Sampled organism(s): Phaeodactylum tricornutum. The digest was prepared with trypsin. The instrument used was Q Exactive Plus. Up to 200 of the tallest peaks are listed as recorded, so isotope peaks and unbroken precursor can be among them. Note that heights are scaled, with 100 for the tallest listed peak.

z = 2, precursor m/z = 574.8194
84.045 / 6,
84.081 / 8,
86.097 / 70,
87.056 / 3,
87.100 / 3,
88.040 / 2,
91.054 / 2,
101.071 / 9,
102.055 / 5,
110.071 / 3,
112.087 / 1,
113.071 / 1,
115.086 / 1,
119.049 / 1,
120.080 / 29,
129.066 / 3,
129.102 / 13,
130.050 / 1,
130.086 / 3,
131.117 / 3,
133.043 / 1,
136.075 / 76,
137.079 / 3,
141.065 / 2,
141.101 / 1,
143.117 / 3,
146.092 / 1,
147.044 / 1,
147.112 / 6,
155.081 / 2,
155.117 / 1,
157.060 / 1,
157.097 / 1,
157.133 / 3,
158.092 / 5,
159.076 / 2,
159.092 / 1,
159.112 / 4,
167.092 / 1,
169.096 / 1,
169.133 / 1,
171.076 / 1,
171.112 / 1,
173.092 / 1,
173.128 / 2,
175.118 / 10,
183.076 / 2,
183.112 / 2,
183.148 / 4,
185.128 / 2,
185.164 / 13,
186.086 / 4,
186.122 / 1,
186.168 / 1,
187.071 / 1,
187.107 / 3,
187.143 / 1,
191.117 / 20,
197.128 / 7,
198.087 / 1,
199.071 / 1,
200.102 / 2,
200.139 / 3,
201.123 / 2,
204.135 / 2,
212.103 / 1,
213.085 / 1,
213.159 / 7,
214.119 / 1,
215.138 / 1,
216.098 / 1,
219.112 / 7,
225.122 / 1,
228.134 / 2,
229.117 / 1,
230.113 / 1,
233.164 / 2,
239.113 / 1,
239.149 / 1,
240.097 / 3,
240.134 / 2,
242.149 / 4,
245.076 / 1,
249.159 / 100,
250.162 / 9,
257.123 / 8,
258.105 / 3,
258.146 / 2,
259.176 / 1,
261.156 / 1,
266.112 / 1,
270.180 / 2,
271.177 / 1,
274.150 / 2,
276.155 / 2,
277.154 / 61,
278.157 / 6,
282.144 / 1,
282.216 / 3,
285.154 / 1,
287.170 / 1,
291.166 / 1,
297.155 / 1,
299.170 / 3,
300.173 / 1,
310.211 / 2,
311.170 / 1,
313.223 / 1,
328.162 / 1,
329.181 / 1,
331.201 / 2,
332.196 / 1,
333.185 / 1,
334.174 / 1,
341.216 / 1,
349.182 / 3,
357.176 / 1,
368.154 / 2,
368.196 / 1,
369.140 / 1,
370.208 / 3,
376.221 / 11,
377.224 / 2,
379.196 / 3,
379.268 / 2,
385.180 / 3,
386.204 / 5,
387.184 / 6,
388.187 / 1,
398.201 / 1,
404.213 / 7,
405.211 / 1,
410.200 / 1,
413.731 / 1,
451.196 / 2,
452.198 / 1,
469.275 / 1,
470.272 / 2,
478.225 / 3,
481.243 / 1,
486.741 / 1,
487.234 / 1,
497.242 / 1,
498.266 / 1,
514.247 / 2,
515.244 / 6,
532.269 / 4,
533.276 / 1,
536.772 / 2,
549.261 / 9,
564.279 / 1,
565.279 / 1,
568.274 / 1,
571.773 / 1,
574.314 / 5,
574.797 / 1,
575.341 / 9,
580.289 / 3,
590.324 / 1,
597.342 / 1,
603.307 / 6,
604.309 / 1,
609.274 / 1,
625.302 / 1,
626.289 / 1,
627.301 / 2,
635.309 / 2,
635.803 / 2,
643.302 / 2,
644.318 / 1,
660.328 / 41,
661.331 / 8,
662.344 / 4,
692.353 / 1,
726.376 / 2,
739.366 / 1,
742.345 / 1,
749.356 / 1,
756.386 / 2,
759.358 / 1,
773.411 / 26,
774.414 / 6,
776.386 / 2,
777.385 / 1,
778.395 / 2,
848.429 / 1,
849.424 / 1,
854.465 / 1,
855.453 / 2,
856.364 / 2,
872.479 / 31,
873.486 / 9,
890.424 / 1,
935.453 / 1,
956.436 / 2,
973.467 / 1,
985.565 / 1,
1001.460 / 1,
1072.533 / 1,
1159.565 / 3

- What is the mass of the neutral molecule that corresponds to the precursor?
  1147.624 Da, found by subtracting 1.00728 from the m/z and multiplying the difference by 2.

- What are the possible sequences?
  YIVLGAQQEK [99%]

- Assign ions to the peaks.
  m/z 84.045: immonium E-H2O
m/z 84.081: immonium K-NH3
m/z 86.097: immonium L/I
m/z 87.100: immonium L/I+i
m/z 101.071: immonium Q
m/z 102.055: immonium E
m/z 129.066: int(GA)
m/z 129.102: y1-H2O
m/z 130.086: y1-NH3
m/z 136.075: immonium Y
m/z 137.079: immonium Y+i
m/z 143.117: int(LG-CO)
m/z 147.112: y1
m/z 171.112: int(LG)
m/z 185.164: int(IV-CO)
m/z 186.168: int(IV-CO)+i
m/z 200.102: int(AQ)
m/z 213.159: int(IV)
m/z 230.113: int(QE-CO)
m/z 240.097: int(QE-H2O)
m/z 242.149: int(LGA)
m/z 249.159: a2
m/z 250.162: a2+i
m/z 257.123: int(QQ)
m/z 258.105: int(QE)
m/z 258.146: y2-H2O
m/z 270.180: int(VLG)
m/z 276.155: y2
m/z 277.154: b2
m/z 278.157: b2+i
m/z 328.162: int(AQQ)
m/z 341.216: int(VLGA)
m/z 370.208: int(LGAQ)
m/z 376.221: b3
m/z 377.224: b3+i
m/z 385.180: int(GAQQ)
m/z 386.204: y3-H2O
m/z 387.184: y3-NH3
m/z 388.187: y3-NH3+i
m/z 404.213: y3
m/z 515.244: y4-NH3
m/z 532.269: y4
m/z 533.276: y4+i
m/z 603.307: y5
m/z 604.309: y5+i
m/z 643.302: y6-NH3
m/z 660.328: y6
m/z 661.331: y6+i
m/z 756.386: y7-NH3
m/z 773.411: y7
m/z 774.414: y7+i
m/z 854.465: y8-H2O
m/z 855.453: y8-NH3
m/z 872.479: y8
m/z 873.486: y8+i
m/z 985.565: y9

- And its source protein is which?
  Prohibitin (PHATRDRAFT_12799, B7G0J8), residues 174 to 183.